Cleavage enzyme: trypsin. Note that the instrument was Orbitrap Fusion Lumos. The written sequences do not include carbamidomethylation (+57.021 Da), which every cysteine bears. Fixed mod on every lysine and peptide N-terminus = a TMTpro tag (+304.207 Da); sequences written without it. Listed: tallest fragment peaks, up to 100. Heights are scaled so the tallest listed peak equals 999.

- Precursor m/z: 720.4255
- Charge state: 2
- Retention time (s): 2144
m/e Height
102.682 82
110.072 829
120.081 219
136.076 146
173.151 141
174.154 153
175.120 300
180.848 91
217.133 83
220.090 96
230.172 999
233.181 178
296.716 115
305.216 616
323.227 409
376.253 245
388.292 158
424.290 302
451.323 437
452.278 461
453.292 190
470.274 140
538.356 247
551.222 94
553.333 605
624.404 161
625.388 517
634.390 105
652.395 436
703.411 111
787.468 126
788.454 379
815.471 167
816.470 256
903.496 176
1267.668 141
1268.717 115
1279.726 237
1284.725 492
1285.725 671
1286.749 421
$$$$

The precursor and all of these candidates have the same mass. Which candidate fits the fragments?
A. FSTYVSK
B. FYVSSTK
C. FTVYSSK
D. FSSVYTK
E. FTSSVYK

The answer is C. Per candidate, the matched b and y ions number 3 for A, 2 for B, 6 for C, 2 for D and 3 for E.

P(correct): 99%
Ions assigned:
305.216	cleaved tag
553.333	b2
625.388	y3
451.323	y1
788.454	y4
424.290	a1
538.356	y2
120.081	immonium F
815.471	b4
624.404	a3
136.076	immonium Y
787.468	a4
634.390	b3-H2O